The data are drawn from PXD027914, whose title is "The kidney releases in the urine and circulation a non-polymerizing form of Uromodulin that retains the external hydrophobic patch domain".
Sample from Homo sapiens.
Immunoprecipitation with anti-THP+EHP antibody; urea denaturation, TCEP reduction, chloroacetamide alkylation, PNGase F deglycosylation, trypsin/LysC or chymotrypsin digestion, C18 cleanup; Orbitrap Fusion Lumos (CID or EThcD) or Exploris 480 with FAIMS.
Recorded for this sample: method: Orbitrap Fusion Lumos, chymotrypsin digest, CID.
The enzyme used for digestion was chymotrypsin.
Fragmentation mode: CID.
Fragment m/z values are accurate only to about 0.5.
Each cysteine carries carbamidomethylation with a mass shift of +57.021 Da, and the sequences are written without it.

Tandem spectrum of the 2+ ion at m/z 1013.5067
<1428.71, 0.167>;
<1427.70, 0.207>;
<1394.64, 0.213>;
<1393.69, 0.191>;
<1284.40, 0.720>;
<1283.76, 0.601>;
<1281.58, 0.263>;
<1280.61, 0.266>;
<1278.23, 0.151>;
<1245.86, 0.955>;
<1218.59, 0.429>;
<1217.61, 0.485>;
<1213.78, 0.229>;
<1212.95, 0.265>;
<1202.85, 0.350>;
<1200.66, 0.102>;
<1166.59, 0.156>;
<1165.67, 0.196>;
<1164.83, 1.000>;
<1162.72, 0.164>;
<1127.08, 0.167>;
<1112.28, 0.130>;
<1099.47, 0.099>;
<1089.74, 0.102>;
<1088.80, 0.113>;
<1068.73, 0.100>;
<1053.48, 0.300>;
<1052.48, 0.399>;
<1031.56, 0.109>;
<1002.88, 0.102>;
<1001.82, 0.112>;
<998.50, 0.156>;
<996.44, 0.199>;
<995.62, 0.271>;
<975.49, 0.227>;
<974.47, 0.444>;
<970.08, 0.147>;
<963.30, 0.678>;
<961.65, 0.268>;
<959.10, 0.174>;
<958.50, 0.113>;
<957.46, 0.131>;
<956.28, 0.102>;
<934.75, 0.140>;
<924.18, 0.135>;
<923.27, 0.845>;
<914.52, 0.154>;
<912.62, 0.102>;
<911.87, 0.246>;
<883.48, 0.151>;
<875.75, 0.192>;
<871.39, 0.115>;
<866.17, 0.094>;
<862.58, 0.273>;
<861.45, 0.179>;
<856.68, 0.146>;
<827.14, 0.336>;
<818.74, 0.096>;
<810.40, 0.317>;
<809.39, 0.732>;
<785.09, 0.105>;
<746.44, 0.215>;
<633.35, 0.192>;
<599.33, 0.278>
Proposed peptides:
#1 IYQEVIDLGGEPIKSSDY: 99%
Elemental formula: C91H140N20O32
Monoisotopic mass: 2024.9943 Da
Precursor mass error: +2.3 ppm
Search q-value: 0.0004
Peak labels: 599.33 [y5], 809.39 [y7], 995.62 [y9], 1052.48 [y10], 1280.61 [y12], 1393.69 [y13], 633.35 [b5], 746.44 [b6], 861.45 [b7], 974.47 [b8], 1031.56 [b9], 1217.61 [b11], 1427.70 [b13], 923.27 [b17 2+], 957.46 [b8-NH3], 1200.66 [b11-NH3], 810.40 [y7 isotope], 975.49 [b8 isotope], 996.44 [y9 isotope], 1053.48 [y10 isotope], 1218.59 [b11 isotope], 1281.58 [y12 isotope], 1428.71 [b13 isotope]